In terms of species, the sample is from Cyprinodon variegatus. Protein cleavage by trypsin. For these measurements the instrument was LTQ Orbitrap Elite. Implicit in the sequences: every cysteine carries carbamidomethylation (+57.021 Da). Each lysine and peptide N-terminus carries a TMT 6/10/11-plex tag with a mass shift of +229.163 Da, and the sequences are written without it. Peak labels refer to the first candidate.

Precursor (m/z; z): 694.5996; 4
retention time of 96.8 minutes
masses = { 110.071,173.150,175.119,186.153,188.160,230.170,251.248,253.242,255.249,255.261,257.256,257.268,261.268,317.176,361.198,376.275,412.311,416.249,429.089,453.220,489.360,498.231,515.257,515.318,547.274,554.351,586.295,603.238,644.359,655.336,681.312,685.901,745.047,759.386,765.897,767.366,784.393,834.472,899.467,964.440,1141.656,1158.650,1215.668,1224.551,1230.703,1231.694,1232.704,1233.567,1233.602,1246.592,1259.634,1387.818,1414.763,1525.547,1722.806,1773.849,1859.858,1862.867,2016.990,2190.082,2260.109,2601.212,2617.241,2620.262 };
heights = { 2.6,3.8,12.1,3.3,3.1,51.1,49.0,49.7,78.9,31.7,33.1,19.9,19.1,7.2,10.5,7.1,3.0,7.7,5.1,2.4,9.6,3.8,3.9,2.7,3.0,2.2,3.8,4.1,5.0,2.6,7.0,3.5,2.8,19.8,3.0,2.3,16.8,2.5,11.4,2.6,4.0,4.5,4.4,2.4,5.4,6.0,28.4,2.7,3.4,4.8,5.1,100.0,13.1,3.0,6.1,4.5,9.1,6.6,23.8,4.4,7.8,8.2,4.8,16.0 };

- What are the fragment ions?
  175.119 [y1], 515.257 [y4], 586.295 [y5], 784.393 [y7], 1141.656 [y8], 1414.763 [y10], 1773.849 [y13], 2016.990 [y15], 416.249 [b1], 515.318 [b2], 644.359 [b3], 759.386 [b4], 1246.592 [b8], 681.312 [b9^2], 2190.082 [b14], 498.231 [y4-NH3], 767.366 [y7-NH3], 230.170 [tag ion]

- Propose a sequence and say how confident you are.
  WVEDSREDDWSKPTAPNER (confidence 0.99)

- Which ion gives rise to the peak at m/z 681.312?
  m/z 681.312 is identified as b9^2, representing the first 9 residues (WVEDSREDD), charge 2+.